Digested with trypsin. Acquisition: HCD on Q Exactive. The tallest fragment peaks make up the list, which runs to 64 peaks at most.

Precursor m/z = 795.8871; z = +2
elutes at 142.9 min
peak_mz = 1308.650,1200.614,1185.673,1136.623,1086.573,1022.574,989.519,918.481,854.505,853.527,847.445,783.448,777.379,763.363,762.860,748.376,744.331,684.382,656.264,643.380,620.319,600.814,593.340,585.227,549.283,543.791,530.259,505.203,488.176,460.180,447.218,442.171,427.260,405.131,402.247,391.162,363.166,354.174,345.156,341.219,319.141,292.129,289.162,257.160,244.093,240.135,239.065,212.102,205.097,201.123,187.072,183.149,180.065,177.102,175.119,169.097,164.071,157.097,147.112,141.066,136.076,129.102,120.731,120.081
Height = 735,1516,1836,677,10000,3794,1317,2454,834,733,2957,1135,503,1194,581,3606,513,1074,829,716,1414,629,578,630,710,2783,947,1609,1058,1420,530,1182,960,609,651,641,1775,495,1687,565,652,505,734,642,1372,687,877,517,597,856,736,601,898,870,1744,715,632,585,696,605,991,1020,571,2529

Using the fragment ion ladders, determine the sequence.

Neutral precursor mass: 1589.760 Da, from m/z 795.8871 at charge 2+.

The y ladder begins at 19.018 (water plus a proton) and is read from the C-terminus:
y1 175.119: +156.101 = R
y2 289.162: +114.043 = N
y3 402.247: +113.085 = L/I
y4 549.283: +147.036 = M(+15.99)
y5 620.319: +71.036 = A
y6 748.376: +128.057 = Q
y7 847.445: +99.069 = V
y8 918.481: +71.036 = A
y9 989.519: +71.038 = A
y10 1086.573: +97.054 = P
y11 1200.614: +114.041 = N
Remainder from the last y ion to MH+: 390.15 = a gap, not read here

b fragments, read from the N-terminus, starting with one proton (1.007):
b 187.072: +186.065 = perhaps W, or A + D, or E + G (order unknown)
b 244.093: +57.021 = G
b 391.162: +147.069 = F
b 505.203: +114.041 = N
b 744.331: +239.128 = a gap, not read here

So far the sequence reads (186.065 Da)GFNPAAVQAM[Oxidation]LNR, with masses in place of the unread parts. Mass does not tell L from I, so L stands for either.

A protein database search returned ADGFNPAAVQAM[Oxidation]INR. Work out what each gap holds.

AD accounts for the 186.065 gap (calc. 186.064).
Total: 1589.762 Da calculated, 1589.760 Da from the precursor.

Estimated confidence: 0.99
Ion assignments: y10 at 1086.573, y10-CH4SO at 1022.574, y6 at 748.376, y7 at 847.445, y10^2 at 543.791, Imm-F at 120.081, y8 at 918.481, a4 at 363.166, y1 at 175.119, b5 at 505.203, y11 at 1200.614, y5 at 620.319, b3 at 244.093, y9 at 989.519, y7-CH4SO at 783.448, y6-CH4SO at 684.382, b5-NH3 at 488.176, GF-CO internal at 177.102, b7-NH3 at 656.264, b2 at 187.072, y2 at 289.162, PA internal at 169.097, y4 at 549.283, PAA internal at 240.135, y11-CH4SO at 1136.623, GFN internal at 319.141, y3 at 402.247, b4 at 391.162, b6-NH3 at 585.227, y11^2 at 600.814, GF internal at 205.097, NP internal at 212.102, b8 at 744.331